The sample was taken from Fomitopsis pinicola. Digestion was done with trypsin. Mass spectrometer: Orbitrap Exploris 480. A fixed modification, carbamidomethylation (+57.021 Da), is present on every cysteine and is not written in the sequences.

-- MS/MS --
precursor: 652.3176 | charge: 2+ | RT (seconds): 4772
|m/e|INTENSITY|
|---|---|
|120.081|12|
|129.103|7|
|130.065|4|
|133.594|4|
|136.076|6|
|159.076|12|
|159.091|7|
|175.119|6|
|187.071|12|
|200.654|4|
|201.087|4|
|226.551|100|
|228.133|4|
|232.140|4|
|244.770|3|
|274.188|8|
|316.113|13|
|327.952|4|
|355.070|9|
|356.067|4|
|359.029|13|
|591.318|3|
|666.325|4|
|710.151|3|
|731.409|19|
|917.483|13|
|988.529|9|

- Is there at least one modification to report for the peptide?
  Nope.

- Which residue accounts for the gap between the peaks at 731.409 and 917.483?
  The peaks are 186.074 apart, matching tryptophan (W) with residue mass 186.079.

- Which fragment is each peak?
  731.409: y7, 917.483: y8, 316.113: b3, 187.071: b2, 159.076: a2, 988.529: y9, 159.091: imm. W, 175.119: y1, 232.140: y2

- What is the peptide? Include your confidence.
  #1 DAEAWSDAILGR, near certain